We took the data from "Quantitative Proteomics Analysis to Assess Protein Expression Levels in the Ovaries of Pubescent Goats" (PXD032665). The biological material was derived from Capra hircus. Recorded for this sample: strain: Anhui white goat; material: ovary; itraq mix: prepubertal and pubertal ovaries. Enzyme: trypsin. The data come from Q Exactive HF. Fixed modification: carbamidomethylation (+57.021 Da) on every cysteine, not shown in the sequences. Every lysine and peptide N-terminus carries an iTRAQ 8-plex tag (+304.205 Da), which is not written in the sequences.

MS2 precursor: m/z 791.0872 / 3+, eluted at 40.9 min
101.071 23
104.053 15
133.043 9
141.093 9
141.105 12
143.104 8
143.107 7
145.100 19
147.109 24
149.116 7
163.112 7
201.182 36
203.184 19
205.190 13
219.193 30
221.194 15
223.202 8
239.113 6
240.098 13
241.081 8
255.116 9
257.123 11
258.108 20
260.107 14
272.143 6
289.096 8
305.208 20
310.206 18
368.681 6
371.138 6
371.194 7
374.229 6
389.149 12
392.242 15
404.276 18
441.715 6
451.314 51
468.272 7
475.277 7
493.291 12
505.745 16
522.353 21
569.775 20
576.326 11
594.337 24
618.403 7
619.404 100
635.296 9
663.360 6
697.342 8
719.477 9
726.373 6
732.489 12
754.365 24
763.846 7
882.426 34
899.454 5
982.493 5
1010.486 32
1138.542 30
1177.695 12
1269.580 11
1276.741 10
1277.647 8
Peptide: STTCQQQMQELLPAK, 99%
Modifications: only the fixed ones
Calculated mass: 2370.2497 Da
Precursor mass error: -4.2 ppm
Share of listed intensity explained: 57%
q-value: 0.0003
Measured neutral mass: 2370.240 Da
Order not fixed by the main ion series: Q9-L11
Peak identities: 101.071 (imm(Q)), 104.053 (imm(M)), 133.043 (imm(C(cam))), 240.098 (internal QE-H2O), 257.123 (internal QQ), 258.108 (internal QE), 260.107 (internal QM), 289.096 (internal CQ), 310.206 (y3++), 371.138 (internal MQE-H2O), 371.194 (internal QEL), 389.149 (internal MQE), 392.242 (b1+), 451.314 (y1+), 475.277 (b2-H2O+), 493.291 (b2+), 522.353 (y2+), 576.326 (b3-H2O+), 594.337 (b3+), 619.404 (y3+), 726.373 (a4+), 732.489 (y4+), 754.365 (b4+), 882.426 (b5+), 982.493 (a6+), 1010.486 (b6+), 1138.542 (b7+), 1269.580 (b8+)